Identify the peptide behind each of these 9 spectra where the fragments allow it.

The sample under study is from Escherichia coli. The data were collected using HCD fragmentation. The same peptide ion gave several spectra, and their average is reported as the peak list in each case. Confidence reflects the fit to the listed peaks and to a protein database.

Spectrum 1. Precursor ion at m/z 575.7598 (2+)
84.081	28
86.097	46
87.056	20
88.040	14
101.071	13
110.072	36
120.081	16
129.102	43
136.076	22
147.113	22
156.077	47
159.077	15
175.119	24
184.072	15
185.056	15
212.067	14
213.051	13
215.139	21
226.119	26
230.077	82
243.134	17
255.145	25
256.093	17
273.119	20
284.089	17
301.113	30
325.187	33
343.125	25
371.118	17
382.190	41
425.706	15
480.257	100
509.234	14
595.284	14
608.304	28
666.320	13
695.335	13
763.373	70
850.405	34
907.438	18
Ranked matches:
- NN[Deamidated]ASPADPQVH, 0.50
- N[Deamidated]NASPADPQVH, 0.45
Peak annotations under the best match: a1 = 87.06; imm(D) = 88.04; imm(Q) = 101.07; imm(H) = 110.07; y1 = 156.08; internal AS = 159.08; b2-H2O = 212.07; b2-NH3 = 213.05; internal PQ = 226.12; b2 = 230.08; y2 = 255.15; a3 = 273.12; b3-NH3 = 284.09; b3 = 301.11; internal PQV = 325.19; b4-NH3 = 371.12; y7²⁺ = 382.19; y8²⁺ = 425.71; y4 = 480.26; internal PADPQ = 509.23; y5 = 595.28; internal PADPQV = 608.30; y6 = 666.32; y7 = 763.37; y8 = 850.41

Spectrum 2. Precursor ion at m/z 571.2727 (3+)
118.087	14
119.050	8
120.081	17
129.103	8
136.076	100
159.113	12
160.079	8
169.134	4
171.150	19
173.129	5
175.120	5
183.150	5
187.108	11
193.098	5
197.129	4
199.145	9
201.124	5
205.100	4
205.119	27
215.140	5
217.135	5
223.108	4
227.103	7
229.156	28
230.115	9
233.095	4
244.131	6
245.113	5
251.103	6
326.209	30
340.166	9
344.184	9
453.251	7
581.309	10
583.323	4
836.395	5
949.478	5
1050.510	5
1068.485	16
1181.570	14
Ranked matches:
- MTPHPVEFELYYSV, 0.90
Mods: none
Theoretical neutral mass: 1710.7963 Da
Peak annotations: y1 = 118.09; imm(F) = 120.08; imm(Y) = 136.08; internal PV-CO = 169.13; y2-H2O = 187.11; internal PV = 197.13; a2 = 205.10; y2 = 205.12; internal YS-CO = 223.11; b2 = 233.10; internal YS = 251.10; b9 = 1068.49; b10 = 1181.57

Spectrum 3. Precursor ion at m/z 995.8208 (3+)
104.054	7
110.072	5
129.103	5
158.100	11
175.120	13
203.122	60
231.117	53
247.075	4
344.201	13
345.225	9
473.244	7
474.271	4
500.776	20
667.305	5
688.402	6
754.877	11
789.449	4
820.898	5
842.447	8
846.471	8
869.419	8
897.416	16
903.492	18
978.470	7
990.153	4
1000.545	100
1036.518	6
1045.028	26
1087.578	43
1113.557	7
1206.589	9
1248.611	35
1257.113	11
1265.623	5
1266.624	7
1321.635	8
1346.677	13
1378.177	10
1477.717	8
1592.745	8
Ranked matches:
- MVLETGEHPGTLKDMVC[Carbamidomethyl]SPGGTTIEAVR, 0.99
Mods: carbamidomethylation on C17
Theoretical neutral mass: 2984.4406 Da
Peak annotations: imm(M) = 104.05; imm(H) = 110.07; y1 = 175.12; a2 = 203.12; b2 = 231.12; internal DM = 247.08; b3 = 344.20; y3 = 345.23; b4 = 473.24; y4 = 474.27; y10²⁺ = 500.78; y6 = 688.40; b14²⁺ = 754.88; y7 = 789.45; y8 = 846.47; a8 = 869.42; b8 = 897.42; y9 = 903.49; precursor-NH3³⁺ = 990.15; y10 = 1000.55; y20-NH3²⁺ = 1036.52; y20²⁺ = 1045.03; y11 = 1087.58; y21²⁺ = 1113.56; y23²⁺ = 1206.59; y24-NH3²⁺ = 1248.61; y24²⁺ = 1257.11; b12 = 1265.62; b12 M+1 = 1266.62; y25²⁺ = 1321.64; y13 = 1346.68; y26²⁺ = 1378.18; y14 = 1477.72; y15 = 1592.75

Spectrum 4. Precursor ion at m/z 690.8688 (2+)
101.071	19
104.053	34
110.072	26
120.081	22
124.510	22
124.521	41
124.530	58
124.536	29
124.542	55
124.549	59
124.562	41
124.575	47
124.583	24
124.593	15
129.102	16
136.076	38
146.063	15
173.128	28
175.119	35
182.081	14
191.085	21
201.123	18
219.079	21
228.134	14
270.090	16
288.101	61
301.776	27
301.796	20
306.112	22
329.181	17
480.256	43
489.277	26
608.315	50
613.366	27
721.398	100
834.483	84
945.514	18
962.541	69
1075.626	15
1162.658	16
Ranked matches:
- MSSLQILQGTFR, 0.99
Mods: none
Theoretical neutral mass: 1379.7231 Da
Peak annotations: imm(Q) = 101.07; imm(M) = 104.05; imm(F) = 120.08; internal SL-CO = 173.13; y1 = 175.12; a2 = 191.09; internal SL = 201.12; b2 = 219.08; b3-H2O = 288.10; b3 = 306.11; internal SLQ = 329.18; y4 = 480.26; y5 = 608.32; y6 = 721.40; y7 = 834.48; y8-NH3 = 945.51; y8 = 962.54; y9 = 1075.63; y10 = 1162.66

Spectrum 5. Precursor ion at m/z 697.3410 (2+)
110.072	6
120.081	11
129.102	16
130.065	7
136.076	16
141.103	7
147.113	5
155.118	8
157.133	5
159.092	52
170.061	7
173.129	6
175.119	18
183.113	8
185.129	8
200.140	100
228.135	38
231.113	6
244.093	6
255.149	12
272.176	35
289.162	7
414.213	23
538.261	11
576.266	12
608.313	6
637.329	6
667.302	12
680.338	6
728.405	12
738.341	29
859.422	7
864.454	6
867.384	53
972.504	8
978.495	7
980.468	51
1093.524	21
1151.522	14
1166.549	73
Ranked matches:
- NIWLEAEYAER, 0.99
Mods: none
Theoretical neutral mass: 1392.6674 Da
Peak annotations: imm(Y) = 136.08; imm(W) = 159.09; y1 = 175.12; a2 = 200.14; b2 = 228.14; b3 = 414.21; y4 = 538.26; y5 = 667.30; y6 = 738.34; y7 = 867.38; y8 = 980.47; y9 = 1166.55

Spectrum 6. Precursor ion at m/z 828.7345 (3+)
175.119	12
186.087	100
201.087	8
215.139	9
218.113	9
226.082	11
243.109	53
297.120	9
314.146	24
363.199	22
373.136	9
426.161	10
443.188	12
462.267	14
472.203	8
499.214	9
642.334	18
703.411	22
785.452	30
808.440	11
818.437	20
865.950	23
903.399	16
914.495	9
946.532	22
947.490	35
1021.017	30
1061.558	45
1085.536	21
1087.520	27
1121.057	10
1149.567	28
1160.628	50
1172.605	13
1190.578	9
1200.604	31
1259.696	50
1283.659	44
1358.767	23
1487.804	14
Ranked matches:
- N[Deamidated]AGAEFYDQEVVVDKDQLVTSR, 0.99
Mods: deamidation on N1
Theoretical neutral mass: 2483.1816 Da
Peak annotations: y1 = 175.12; internal AE = 201.09; b3-H2O = 226.08; b4-H2O = 297.12; y3 = 363.20; internal DQE = 373.14; b5-H2O = 426.16; y4 = 462.27; internal DQEV = 472.20; y6 = 703.41; y14²⁺ = 808.44; y7 = 818.44; y15²⁺ = 865.95; y8 = 946.53; y16²⁺ = 947.49; y17²⁺ = 1021.02; y9 = 1061.56; y18²⁺ = 1085.54; y19²⁺ = 1121.06; y20²⁺ = 1149.57; y10 = 1160.63; y11 = 1259.70; y12 = 1358.77; y13 = 1487.80

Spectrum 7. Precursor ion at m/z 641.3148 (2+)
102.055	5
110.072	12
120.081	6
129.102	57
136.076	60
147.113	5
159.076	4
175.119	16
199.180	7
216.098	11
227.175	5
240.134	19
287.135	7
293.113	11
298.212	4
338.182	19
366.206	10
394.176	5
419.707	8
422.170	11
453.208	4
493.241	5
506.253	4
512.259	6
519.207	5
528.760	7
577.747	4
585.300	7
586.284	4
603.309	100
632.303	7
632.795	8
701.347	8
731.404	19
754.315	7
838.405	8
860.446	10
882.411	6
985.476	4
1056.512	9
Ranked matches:
- NTAIKWN[Deamidated]DYR, 0.99
Mods: deamidation on N7
Theoretical neutral mass: 1280.6150 Da
Peak annotations: imm(Y) = 136.08; y1 = 175.12; b2 = 216.10; b3 = 287.14; y2 = 338.18; y3 = 453.21; precursor-H2O²⁺ = 632.30; precursor-NH3²⁺ = 632.80; y5 = 754.32; y6 = 882.41

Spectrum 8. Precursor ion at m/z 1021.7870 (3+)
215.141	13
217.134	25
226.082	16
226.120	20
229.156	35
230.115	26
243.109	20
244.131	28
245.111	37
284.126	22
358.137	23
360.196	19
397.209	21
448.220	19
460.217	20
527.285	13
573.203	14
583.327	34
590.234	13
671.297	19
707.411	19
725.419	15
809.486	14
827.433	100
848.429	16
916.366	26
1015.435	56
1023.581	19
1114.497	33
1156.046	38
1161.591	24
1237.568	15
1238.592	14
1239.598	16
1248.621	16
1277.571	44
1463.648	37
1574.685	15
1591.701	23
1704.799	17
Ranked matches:
- MTNQDYPTFNFLQWYVSEQHEEEK, 0.90
Mods: none
Theoretical neutral mass: 3062.3393 Da
Peak annotations: internal NQD = 358.14; internal PTFN = 460.22; b5-NH3 = 573.20; b5 = 590.23; y5 = 671.30; y8 = 1015.44; y9 = 1114.50; y18²⁺ = 1156.05; y19²⁺ = 1237.57; y10 = 1277.57; y11 = 1463.65; y12-NH3 = 1574.69; y12 = 1591.70; y13 = 1704.80

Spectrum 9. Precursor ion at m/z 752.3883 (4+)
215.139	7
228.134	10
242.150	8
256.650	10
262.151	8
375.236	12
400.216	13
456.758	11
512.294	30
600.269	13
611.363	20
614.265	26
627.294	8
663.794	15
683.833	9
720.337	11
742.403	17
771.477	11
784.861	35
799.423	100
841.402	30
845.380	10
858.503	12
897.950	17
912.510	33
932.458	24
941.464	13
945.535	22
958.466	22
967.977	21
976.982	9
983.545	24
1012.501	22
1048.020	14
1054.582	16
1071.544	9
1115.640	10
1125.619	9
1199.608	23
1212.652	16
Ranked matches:
- N[Deamidated]SLDSVSDRDHVLELLSAAAIGMVHLSR, 0.99
Mods: deamidation on N1
Theoretical neutral mass: 3005.5240 Da
Peak annotations: internal AIG = 242.15; y4²⁺ = 256.65; y2 = 262.15; y3 = 375.24; y7²⁺ = 400.22; y8²⁺ = 456.76; y4 = 512.29; y5 = 611.36; b11²⁺ = 614.27; b12²⁺ = 663.79; b13²⁺ = 720.34; y6 = 742.40; b14²⁺ = 784.86; y7 = 799.42; b15²⁺ = 841.40; b16²⁺ = 897.95; y8 = 912.51; b17-H2O²⁺ = 932.46; b17²⁺ = 941.46; b18-H2O²⁺ = 967.98; b18²⁺ = 976.98; y9 = 983.55; b19²⁺ = 1012.50; b20²⁺ = 1048.02; y10 = 1054.58; y11 = 1125.62; y12 = 1212.65